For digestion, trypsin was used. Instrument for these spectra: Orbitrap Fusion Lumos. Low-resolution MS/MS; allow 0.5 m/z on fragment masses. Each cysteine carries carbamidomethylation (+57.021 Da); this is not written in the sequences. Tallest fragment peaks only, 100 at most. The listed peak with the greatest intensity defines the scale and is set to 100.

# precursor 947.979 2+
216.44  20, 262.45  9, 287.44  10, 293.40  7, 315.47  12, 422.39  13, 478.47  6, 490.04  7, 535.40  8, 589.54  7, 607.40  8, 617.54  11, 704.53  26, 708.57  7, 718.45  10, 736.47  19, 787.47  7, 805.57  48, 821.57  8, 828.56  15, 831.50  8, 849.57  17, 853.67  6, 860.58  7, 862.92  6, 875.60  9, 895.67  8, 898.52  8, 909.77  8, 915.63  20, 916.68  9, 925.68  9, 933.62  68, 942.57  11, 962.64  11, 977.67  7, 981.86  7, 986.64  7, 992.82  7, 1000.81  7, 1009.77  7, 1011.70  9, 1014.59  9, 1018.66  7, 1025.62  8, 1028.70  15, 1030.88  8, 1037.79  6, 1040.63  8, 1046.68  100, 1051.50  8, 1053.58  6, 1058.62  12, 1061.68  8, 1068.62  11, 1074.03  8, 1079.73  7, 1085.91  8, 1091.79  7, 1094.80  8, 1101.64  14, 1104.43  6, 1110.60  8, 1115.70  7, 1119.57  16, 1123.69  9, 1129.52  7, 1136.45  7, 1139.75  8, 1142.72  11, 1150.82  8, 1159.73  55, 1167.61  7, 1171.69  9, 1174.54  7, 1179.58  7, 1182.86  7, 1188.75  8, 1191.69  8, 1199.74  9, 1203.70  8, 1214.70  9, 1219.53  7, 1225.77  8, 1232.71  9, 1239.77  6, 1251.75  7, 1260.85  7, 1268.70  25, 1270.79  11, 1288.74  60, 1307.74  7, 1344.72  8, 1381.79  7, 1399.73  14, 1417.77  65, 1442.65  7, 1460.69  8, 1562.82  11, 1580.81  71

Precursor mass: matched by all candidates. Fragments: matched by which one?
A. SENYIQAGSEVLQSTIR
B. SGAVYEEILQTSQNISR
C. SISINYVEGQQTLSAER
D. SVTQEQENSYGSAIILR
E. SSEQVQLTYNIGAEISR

Option: B; peptide: SGAVYEEILQTSQNISR. b and y ions that find a matching peak: 4 for A, 19 for B, 2 for C, 3 for D and 4 for E.

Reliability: very high, 99%
Annotation: 1046.68 is y9 | 1580.81 is y13 | 933.62 is y8 | 1417.77 is y12 | 1288.74 is y11 | 1159.73 is y10 | 805.57 is y7 | 704.53 is y6 | 915.63 is y8-H2O | 736.47 is b7 | 849.57 is b8 | 1028.70 is y9-H2O | 1142.72 is y10-NH3 | 1562.82 is y13-H2O | 962.64 is b9 | 1270.79 is y11-H2O | 617.54 is y5 | 718.45 is b7-H2O | 916.68 is y8-H2O isotope | 262.45 is y2 | 831.50 is b8-H2O | 607.40 is b6 | 821.57 is a8 | 1191.69 is b11 | 787.47 is y7-H2O | 589.54 is b6-H2O | 1260.85 is b12-H2O | 708.57 is a7 | 478.47 is b5